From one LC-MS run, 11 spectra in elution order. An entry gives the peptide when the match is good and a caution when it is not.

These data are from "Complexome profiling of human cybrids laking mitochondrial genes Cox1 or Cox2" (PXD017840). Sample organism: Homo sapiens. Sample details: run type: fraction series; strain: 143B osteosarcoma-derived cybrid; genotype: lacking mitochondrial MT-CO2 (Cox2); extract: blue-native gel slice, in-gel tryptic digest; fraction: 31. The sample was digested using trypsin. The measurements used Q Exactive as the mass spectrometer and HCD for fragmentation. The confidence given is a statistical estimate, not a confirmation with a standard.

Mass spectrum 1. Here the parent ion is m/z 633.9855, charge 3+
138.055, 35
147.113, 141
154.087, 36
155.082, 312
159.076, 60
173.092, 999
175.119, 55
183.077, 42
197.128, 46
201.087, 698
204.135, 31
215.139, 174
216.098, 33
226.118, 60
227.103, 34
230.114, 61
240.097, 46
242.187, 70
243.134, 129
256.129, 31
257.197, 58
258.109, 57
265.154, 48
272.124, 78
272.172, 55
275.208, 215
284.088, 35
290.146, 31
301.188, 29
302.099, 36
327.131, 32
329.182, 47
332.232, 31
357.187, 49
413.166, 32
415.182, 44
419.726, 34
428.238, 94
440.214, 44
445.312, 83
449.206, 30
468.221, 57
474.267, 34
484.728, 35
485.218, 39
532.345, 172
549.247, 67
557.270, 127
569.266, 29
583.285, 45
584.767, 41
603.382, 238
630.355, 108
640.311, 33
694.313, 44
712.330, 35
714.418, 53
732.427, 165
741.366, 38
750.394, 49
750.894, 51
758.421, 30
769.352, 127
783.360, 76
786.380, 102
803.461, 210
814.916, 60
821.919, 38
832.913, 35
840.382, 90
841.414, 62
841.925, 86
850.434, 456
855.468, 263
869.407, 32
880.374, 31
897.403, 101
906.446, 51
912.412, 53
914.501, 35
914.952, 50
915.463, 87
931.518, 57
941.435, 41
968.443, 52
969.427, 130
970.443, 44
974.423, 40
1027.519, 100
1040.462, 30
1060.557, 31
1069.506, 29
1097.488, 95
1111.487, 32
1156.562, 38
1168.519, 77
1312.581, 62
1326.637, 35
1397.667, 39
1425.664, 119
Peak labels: [(147.113, "y_1 +K"), (275.208, "y_2 +K"), (445.312, "y_4 +GL"), (532.345, "y_5 +S"), (603.382, "y_6 +A"), (732.427, "y_7 +E"), (803.461, "y_8 +A"), (931.518, "y_9 +Q"), (1060.557, "y_10 +E"), (750.394, "y_13^2 +RPE(cam)"), (814.916, "y_14^2 +E"), (850.434, "y_15^2 +A"), (914.952, "y_16^2 +E"), (201.087, "b_2 +AE"), (272.124, "b_3 +A"), (557.270, "b_5 +ER"), (840.382, "b_7 +PE(cam)"), (969.427, "b_8 +E"), (485.218, "b_8^2"), (1097.488, "b_9 +Q"), (549.247, "b_9^2"), (1168.519, "b_10 +A"), (584.767, "b_10^2"), (257.197, "y_2-18"), (714.418, "y_7-18"), (914.501, "y_9-17"), (841.925, "y_15-17^2"), (906.446, "y_16-17^2"), (183.077, "b_2-18"), (173.092, "a_2"), (941.435, "a_8"), (159.076, "int AS"), (216.098, "int ASG"), (230.114, "int EQ-28"), (240.097, "int EQ-18"), (242.187, "int LK"), (258.109, "int EQ"), (329.182, "int ASGL"), (357.187, "int AER"), (413.166, "int PE(cam)E"), (569.266, "int ERPE(cam)"), (750.894, "y_13^2 isotope")]
Likeliest peptide: AEAERPE(cam)EQAEASGLKK
Match confidence: tentative
Alternative assignments: AEAERPEE(cam)QAEASGLKK - doubtful
The doubt is over which residue is modified.

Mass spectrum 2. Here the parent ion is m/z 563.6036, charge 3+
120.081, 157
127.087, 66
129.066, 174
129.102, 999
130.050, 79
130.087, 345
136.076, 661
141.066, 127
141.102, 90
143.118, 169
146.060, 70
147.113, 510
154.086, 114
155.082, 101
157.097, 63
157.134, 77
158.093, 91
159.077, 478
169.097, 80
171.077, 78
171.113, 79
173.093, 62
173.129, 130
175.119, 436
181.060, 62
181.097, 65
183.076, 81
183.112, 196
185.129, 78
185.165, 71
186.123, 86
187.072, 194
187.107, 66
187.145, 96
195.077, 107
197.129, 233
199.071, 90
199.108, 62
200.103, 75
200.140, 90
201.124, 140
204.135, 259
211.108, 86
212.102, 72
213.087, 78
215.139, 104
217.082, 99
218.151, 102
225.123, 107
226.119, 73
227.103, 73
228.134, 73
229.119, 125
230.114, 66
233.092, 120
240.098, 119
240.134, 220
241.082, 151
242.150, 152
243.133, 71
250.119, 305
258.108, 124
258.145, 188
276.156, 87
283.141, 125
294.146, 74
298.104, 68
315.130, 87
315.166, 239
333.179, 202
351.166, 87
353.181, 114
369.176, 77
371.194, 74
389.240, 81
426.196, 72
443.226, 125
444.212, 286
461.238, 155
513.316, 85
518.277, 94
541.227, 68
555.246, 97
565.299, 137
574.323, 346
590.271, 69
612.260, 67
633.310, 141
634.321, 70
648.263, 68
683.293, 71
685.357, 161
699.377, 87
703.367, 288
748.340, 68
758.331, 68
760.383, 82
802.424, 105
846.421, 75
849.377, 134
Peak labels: [(147.113, "y_1 +K"), (204.135, "y_2 +G"), (333.179, "y_3 +E"), (461.238, "y_4 +Q"), (574.323, "y_5 +L"), (703.367, "y_6 +E"), (802.424, "y_7 +V"), (258.145, "b_2 +EK"), (758.331, "b_6"), (129.102, "y_1-18"), (130.087, "y_1-17"), (186.123, "y_2-18"), (187.107, "y_2-17"), (315.166, "y_3-18"), (443.226, "y_4-18"), (444.212, "y_4-17"), (685.357, "y_6-18"), (240.134, "b_2-18"), (369.176, "b_3-18"), (541.227, "b_4-18"), (612.260, "b_5-18"), (315.130, "int QEG"), (353.181, "int ELQ-18"), (371.194, "int ELQ")]
Likeliest peptide: EKED(cam)AQEVELQEGK
Match confidence: tentative
Alternative assignments: EKE(cam)DAQEVELQEGK - doubtful
The doubt is over which residue is modified.

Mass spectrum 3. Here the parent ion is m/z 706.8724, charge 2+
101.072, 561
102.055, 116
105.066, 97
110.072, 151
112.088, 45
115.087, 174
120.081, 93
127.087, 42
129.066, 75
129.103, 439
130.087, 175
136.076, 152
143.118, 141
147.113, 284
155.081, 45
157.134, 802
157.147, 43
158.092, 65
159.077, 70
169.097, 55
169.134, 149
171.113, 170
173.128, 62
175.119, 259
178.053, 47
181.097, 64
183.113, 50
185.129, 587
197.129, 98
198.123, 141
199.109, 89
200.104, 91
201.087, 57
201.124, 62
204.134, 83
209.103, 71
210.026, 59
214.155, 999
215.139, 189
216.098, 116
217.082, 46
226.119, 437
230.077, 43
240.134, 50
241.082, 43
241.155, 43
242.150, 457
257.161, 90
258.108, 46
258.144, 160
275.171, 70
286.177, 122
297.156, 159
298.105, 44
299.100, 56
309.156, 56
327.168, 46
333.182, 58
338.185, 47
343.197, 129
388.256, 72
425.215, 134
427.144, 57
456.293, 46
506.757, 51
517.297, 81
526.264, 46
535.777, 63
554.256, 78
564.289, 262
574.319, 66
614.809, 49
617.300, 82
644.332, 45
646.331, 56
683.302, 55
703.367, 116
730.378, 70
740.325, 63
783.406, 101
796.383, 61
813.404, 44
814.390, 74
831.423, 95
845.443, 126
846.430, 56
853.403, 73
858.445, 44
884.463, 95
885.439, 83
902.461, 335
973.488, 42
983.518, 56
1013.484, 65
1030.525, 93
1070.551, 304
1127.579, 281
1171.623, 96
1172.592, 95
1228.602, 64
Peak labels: [(147.113, "y_1 +K"), (275.171, "y_2 +Q"), (388.256, "y_3 +L"), (574.319, "y_4 +E(cam)"), (703.367, "y_5 +E"), (831.423, "y_6 +Q"), (902.461, "y_7 +A"), (1030.525, "y_8 +Q"), (1127.579, "y_9 +P"), (564.289, "y_9^2"), (1228.602, "y_10 +T"), (614.809, "y_10^2"), (185.129, "b_2 +AI"), (286.177, "b_3 +T"), (129.103, "y_1-18"), (130.087, "y_1-17"), (257.161, "y_2-18"), (258.144, "y_2-17"), (813.404, "y_6-18"), (814.390, "y_6-17"), (885.439, "y_7-17"), (1013.484, "y_8-17"), (506.757, "y_8-18^2"), (157.134, "a_2"), (297.156, "int PQA"), (309.156, "int TPQ-18"), (327.168, "int TPQ"), (425.215, "int PQAQ"), (554.256, "int PQAQE"), (740.325, "int PQAQEE(cam)"), (101.072, "Q immonium"), (102.055, "E immonium")]
Likeliest peptide: AITPQAQEE(cam)LQK
Match confidence: tentative
Alternative assignments: AITPQAQE(cam)ELQK - doubtful
The doubt is over which residue is modified.

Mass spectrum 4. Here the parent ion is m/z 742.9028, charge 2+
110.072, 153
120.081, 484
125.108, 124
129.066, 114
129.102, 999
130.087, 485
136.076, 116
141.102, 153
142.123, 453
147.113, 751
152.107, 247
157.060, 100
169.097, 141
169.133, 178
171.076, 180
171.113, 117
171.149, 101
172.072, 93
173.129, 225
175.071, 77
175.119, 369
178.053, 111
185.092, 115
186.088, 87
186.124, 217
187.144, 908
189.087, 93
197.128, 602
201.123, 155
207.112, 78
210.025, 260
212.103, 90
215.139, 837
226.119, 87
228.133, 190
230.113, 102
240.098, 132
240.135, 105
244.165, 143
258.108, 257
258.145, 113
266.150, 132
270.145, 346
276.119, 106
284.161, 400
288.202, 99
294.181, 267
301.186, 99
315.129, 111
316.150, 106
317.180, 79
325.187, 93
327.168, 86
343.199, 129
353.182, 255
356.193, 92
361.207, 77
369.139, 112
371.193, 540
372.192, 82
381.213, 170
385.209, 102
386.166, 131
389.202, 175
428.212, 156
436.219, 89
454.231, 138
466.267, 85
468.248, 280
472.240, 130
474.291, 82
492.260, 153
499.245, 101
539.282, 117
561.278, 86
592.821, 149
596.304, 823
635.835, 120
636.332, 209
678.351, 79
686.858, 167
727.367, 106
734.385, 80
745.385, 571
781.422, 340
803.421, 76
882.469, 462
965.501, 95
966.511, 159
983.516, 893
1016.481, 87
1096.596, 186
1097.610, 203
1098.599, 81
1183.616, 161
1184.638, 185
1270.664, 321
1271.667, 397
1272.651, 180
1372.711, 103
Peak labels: [(147.113, "y_1 +K"), (294.181, "y_2 +F"), (381.213, "y_3 +S"), (468.248, "y_4 +S"), (539.282, "y_5 +A"), (596.304, "y_6 +G"), (781.422, "y_7 +K(cam)"), (882.469, "y_8 +T"), (983.516, "y_9 +T"), (492.260, "y_9^2"), (1096.596, "y_10 +L"), (1270.664, "y_12 +SS"), (635.835, "y_12^2"), (215.139, "b_2 +LT"), (389.202, "b_4 +SS"), (129.102, "y_1-18"), (130.087, "y_1-17"), (965.501, "y_9-18"), (197.128, "b_2-18"), (284.161, "b_3-18"), (371.193, "b_4-18"), (187.144, "a_2"), (361.207, "a_4"), (734.385, "precursor-17^2"), (129.066, "int GA"), (157.060, "int SS-18"), (171.076, "int TS-18"), (173.129, "int SL-28"), (175.071, "int SS"), (189.087, "int TS"), (201.123, "int SL"), (258.108, "int TSS-18"), (276.119, "int TSS"), (120.081, "F immonium"), (1271.667, "y_12 isotope")]
Likeliest peptide: LTSSLTTK(cam)GASSFK
Match confidence: leaning

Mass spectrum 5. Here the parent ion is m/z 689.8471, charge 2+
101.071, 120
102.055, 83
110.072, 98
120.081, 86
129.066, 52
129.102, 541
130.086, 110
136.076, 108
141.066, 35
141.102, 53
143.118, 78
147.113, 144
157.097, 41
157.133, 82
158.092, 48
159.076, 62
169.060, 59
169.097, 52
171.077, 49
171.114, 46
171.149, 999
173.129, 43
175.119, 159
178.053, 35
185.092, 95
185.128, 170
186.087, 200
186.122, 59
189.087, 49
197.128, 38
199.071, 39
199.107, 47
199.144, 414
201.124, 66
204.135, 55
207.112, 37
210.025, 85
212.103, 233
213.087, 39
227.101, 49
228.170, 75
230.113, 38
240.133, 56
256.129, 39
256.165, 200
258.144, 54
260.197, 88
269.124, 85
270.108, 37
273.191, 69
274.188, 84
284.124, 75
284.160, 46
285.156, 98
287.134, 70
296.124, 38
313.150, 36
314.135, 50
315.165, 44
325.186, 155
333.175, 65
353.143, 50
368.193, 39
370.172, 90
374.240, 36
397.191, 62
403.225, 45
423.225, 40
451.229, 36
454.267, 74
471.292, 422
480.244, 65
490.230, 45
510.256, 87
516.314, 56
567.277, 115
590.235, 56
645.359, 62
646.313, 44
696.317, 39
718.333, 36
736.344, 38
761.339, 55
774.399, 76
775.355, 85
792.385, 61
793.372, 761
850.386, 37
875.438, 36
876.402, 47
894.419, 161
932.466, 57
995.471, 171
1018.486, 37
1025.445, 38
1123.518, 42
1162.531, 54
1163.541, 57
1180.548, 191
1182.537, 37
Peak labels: [(147.113, "y_1 +K"), (333.175, "y_2 +E(cam)"), (480.244, "y_3 +F"), (567.277, "y_4 +S"), (696.317, "y_5 +E"), (793.372, "y_6 +P"), (397.191, "y_6^2"), (894.419, "y_7 +T"), (995.471, "y_8 +T"), (1123.518, "y_9 +Q"), (1180.548, "y_10 +G"), (199.144, "b_2 +VV"), (256.165, "b_3 +G"), (129.102, "y_1-18"), (130.086, "y_1-17"), (315.165, "y_2-18"), (775.355, "y_6-18"), (876.402, "y_7-18"), (1162.531, "y_10-18"), (171.149, "a_2"), (228.170, "a_3"), (157.097, "int VG"), (158.092, "int GQ-28"), (171.114, "int TP-28"), (186.087, "int GQ"), (199.107, "int TP"), (212.103, "int QT-18"), (227.101, "int PE"), (230.113, "int QT"), (269.124, "int GQT-18"), (285.156, "int VGQ"), (287.134, "int GQT"), (296.124, "int PES-18"), (314.135, "int PES"), (101.071, "Q immonium"), (102.055, "E immonium"), (120.081, "F immonium"), (1163.541, "y_10-18 isotope")]
Likeliest peptide: VVGQTTPESFE(cam)K
Match confidence: leaning

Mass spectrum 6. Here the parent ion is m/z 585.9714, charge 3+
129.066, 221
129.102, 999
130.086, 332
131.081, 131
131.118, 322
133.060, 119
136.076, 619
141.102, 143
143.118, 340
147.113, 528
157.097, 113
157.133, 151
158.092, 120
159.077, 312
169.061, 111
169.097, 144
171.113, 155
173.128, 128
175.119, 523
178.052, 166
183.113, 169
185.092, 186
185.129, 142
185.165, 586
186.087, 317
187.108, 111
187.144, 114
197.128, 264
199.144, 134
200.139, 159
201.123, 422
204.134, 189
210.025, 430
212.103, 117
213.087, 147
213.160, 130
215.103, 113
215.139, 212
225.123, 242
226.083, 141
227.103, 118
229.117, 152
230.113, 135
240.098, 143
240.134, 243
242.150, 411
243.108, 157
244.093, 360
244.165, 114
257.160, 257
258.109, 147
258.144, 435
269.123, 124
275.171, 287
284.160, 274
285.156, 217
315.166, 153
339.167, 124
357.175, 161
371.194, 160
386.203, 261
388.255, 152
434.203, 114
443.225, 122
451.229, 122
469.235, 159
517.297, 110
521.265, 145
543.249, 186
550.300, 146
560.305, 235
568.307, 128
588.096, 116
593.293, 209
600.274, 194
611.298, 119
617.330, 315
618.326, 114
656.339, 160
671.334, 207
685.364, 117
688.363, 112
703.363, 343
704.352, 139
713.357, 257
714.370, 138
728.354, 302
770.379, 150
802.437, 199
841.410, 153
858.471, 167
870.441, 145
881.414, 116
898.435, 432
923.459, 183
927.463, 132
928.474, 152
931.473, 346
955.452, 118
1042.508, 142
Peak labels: [(147.113, "y_1 +K"), (275.171, "y_2 +Q"), (560.305, "y_5 +GVE"), (688.363, "y_6 +Q"), (858.471, "y_8 +GL"), (186.087, "b_1 +(cam)-Q"), (600.274, "b_4 +REE"), (713.357, "b_5 +L"), (770.379, "b_6 +G"), (898.435, "b_7 +Q"), (955.452, "b_8 +G"), (129.102, "y_1-18"), (130.086, "y_1-17"), (257.160, "y_2-18"), (258.144, "y_2-17"), (386.203, "y_3-18"), (671.334, "y_6-17"), (881.414, "b_7-17"), (158.092, "a_1"), (685.364, "a_5"), (870.441, "a_7"), (927.463, "a_8"), (243.108, "int GQG"), (285.156, "int QGV"), (339.167, "int VEQ-18"), (357.175, "int VEQ"), (928.474, "a_8 isotope")]
Likeliest peptide: (cam)-QREELGQGLQGVEQK
Match confidence: leaning

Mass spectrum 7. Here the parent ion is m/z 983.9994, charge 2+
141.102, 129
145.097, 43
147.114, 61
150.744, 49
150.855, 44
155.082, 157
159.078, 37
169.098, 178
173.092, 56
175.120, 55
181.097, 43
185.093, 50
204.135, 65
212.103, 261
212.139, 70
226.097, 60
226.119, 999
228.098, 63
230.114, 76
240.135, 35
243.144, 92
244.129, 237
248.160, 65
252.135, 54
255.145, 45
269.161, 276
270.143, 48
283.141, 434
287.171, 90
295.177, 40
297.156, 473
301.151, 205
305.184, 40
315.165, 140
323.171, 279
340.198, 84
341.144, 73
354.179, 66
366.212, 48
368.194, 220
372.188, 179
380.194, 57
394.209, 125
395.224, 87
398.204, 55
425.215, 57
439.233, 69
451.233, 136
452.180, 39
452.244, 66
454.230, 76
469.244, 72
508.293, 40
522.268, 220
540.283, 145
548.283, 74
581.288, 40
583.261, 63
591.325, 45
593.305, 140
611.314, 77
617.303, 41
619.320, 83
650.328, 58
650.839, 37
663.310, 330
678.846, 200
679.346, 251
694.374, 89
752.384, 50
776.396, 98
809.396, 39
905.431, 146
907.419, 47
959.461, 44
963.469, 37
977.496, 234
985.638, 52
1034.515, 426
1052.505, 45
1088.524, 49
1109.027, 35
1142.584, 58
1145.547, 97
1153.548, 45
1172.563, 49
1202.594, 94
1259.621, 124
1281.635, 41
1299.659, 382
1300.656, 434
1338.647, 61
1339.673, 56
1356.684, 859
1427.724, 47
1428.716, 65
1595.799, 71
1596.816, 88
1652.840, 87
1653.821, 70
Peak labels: [(147.114, "y_1 +K"), (248.160, "y_2 +T"), (395.224, "y_3 +F"), (581.288, "y_4 +E(cam)"), (694.374, "y_5 +L"), (809.396, "y_6 +D"), (1034.515, "y_8 +PQ"), (1259.621, "y_10 +PQ"), (1356.684, "y_11 +P"), (678.846, "y_11^2"), (1427.724, "y_12 +A"), (1652.840, "y_15 +PAG"), (173.092, "b_2 +AT"), (244.129, "b_3 +A"), (315.165, "b_4 +A"), (540.283, "b_7 +PAG"), (611.314, "b_8 +A"), (1145.547, "y_9-17"), (1338.647, "y_11-18"), (1339.673, "y_11-17"), (155.082, "b_2-18"), (226.119, "b_3-18"), (297.156, "b_4-18"), (394.209, "b_5-18"), (522.268, "b_7-18"), (593.305, "b_8-18"), (145.097, "a_2"), (287.171, "a_4"), (141.102, "int AP-28"), (169.098, "int AP"), (240.135, "int AAP"), (323.171, "int PPQ"), (341.144, "int PQD"), (354.179, "int QPQ"), (451.233, "int PQPQ"), (454.230, "int PQDL"), (548.283, "int PPQPQ"), (663.310, "int PPQPQD"), (679.346, "int PQPQDL"), (1428.716, "y_12 isotope")]
Likeliest peptide: ATAAPAGAPPQPQDLE(cam)FTK
Match confidence: tentative
Alternative assignments: ATAAPAGAPPQPQDLEFTK(cam) - doubtful
The doubt is over which residue is modified.

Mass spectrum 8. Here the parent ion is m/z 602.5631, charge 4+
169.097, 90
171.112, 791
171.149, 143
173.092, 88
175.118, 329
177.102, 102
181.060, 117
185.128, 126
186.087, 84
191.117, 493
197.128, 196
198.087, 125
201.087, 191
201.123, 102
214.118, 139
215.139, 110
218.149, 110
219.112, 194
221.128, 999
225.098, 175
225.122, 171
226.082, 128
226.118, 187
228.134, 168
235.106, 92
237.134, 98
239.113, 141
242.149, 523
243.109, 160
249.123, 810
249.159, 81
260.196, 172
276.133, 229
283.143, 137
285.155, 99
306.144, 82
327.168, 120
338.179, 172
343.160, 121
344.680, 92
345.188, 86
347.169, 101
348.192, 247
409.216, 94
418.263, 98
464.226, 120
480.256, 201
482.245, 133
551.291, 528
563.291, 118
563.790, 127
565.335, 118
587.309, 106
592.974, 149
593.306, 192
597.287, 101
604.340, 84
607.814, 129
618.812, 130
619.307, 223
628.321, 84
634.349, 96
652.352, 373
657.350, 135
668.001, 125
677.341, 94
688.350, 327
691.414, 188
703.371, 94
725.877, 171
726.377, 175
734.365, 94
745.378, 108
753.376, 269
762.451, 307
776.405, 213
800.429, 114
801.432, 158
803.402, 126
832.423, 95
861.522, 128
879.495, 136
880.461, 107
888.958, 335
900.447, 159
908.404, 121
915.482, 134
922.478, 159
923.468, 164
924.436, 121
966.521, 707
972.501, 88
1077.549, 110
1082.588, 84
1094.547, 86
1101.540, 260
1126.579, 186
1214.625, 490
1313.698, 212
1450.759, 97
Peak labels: [(175.118, "y_1 +R"), (338.179, "y_2 +Y"), (409.216, "y_3 +A"), (480.256, "y_4 +A"), (551.291, "y_5 +A"), (688.350, "y_6 +H"), (344.680, "y_6^2"), (801.432, "y_7 +L"), (915.482, "y_8 +N"), (1101.540, "y_9 +E(cam)"), (1214.625, "y_10 +I"), (607.814, "y_10^2"), (1313.698, "y_11 +V"), (657.350, "y_11^2"), (1450.759, "y_12 +H"), (725.877, "y_12^2"), (776.405, "y_13^2 +T"), (888.958, "y_15^2 +PQ"), (592.974, "y_15^3"), (171.112, "b_2 +AV"), (242.149, "b_3 +A"), (1094.547, "b_10"), (214.118, "int AAA"), (306.144, "int AAY"), (327.168, "int PQT"), (347.169, "int AFQ"), (464.226, "int PQTH"), (563.291, "int PQTHV"), (593.306, "y_15^3 isotope"), (726.377, "y_12^2 isotope")]
Likeliest peptide: AVAFQNPQTHVIE(cam)NLHAAAYR
Match confidence: leaning

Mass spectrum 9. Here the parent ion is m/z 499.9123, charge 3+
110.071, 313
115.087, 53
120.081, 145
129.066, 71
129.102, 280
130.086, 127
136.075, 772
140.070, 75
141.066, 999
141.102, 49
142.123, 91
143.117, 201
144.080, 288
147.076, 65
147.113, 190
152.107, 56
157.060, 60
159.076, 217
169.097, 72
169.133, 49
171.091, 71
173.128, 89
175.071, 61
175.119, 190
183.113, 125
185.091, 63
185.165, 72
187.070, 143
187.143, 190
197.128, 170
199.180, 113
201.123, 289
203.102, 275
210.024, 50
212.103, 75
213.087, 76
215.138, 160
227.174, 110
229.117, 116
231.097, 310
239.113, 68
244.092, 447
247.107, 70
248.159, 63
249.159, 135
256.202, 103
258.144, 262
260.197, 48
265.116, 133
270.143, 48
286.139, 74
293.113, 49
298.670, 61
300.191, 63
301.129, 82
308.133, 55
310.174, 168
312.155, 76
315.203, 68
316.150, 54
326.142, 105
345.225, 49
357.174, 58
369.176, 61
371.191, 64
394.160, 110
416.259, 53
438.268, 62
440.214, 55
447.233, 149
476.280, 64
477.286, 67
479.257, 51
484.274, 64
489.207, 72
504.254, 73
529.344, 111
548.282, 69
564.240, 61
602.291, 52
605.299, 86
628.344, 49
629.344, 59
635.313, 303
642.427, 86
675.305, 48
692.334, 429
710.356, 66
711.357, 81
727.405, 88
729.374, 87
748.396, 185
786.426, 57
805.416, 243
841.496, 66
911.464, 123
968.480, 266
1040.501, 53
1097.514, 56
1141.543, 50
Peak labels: [(147.113, "y_1 +K"), (310.174, "y_2 +Y"), (447.233, "y_3 +H"), (548.282, "y_4 +T"), (635.313, "y_5 +S"), (748.396, "y_6 +L"), (911.464, "y_7 +Y"), (1040.501, "y_8 +E"), (1141.543, "y_9 +T"), (129.066, "b_1 +(cam)-A"), (244.092, "b_2 +D"), (357.174, "b_3 +L"), (129.102, "y_1-18"), (130.086, "y_1-17"), (147.076, "y_2-17^2"), (440.214, "b_4-18"), (394.160, "int TEY"), (489.207, "int STHY"), (110.071, "H immonium"), (136.075, "Y immonium")]
Likeliest peptide: (cam)-ADLTEYLSTHYK
Match confidence: tentative
Alternative assignments: AD(cam)LTEYLSTHYK - doubtful
The doubt is over which residue is modified.
From protein: Cytochrome b-c1 complex subunit 1, mitochondrial (UQCRC1, P31930)

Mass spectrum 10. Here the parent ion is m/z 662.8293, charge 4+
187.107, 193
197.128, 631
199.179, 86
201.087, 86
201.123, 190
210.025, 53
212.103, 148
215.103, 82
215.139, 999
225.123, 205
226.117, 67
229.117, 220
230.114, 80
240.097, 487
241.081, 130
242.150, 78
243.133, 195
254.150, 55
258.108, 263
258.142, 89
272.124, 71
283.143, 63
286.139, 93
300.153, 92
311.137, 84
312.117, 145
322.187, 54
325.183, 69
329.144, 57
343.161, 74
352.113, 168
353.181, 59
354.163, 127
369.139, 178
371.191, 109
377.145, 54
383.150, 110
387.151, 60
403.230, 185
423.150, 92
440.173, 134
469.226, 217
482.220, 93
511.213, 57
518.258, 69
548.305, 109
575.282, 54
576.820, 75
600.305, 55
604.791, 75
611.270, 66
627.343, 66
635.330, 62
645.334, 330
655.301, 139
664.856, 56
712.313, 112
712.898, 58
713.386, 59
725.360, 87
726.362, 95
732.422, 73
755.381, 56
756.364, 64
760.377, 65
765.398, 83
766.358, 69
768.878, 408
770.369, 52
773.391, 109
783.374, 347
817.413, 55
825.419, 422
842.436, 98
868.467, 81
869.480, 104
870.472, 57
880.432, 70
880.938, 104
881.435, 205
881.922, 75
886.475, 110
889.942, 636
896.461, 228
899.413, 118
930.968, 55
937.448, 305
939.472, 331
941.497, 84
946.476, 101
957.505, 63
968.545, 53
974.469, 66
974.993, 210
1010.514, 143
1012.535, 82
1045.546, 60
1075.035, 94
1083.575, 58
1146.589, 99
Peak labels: [(403.230, "y_3 +LDR"), (518.258, "y_4 +D"), (937.448, "y_7 +PQH(cam)"), (469.226, "y_7^2"), (604.791, "y_9^2 +RD"), (725.360, "y_11^2 +QL"), (768.878, "y_12^2 +S"), (825.419, "y_13^2 +L"), (889.942, "y_14^2 +E"), (939.472, "y_15^2 +V"), (974.993, "y_16^2 +A"), (1010.514, "y_17^2 +A"), (1075.035, "y_18^2 +E"), (243.133, "b_2 +EI"), (880.938, "y_14-18^2"), (881.435, "y_14-17^2"), (930.968, "y_15-17^2"), (225.123, "b_2-18"), (354.163, "b_3-18"), (482.220, "b_4-18"), (611.270, "b_5-18"), (215.139, "a_2"), (242.150, "int AAV"), (272.124, "int EAA"), (300.153, "int AVE"), (311.137, "int QEA-18"), (329.144, "int QEA"), (353.181, "int IEQ-18"), (369.139, "int EQE-18"), (371.191, "int IEQ"), (387.151, "int EQE")]
Likeliest peptide: EIEQEAAVELSQLRDPQH(cam)DLDR
Match confidence: doubtful
Alternative assignments: EIEQEAAVELSQLRDPQHD(cam)LDR - doubtful; EIEQEAAVELSQLRD(cam)PQHDLDR - doubtful
The doubt is over which residue is modified.

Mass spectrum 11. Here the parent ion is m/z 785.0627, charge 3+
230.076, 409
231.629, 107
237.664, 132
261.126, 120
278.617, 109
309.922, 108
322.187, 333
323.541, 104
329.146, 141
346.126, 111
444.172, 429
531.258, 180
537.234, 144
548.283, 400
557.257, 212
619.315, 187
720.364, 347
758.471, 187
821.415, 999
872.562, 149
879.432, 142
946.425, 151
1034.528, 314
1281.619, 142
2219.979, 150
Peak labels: [(322.187, "y_2 +FR"), (548.283, "y_4 +PE"), (619.315, "y_5 +A"), (720.364, "y_6 +T"), (821.415, "y_7 +T"), (1034.528, "y_9 +NV"), (230.076, "b_2 +(cam)-GD"), (329.146, "b_3 +V"), (444.172, "b_4 +D"), (557.257, "b_5 +I"), (946.425, "b_8 +LM(ox)E"), (531.258, "y_4-17"), (261.126, "int LM(ox)"), (537.234, "int LM(ox)EF")]
Likeliest peptide: (cam)-GDVDILM(ox)EFLLNVTTAPEFR
Match confidence: leaning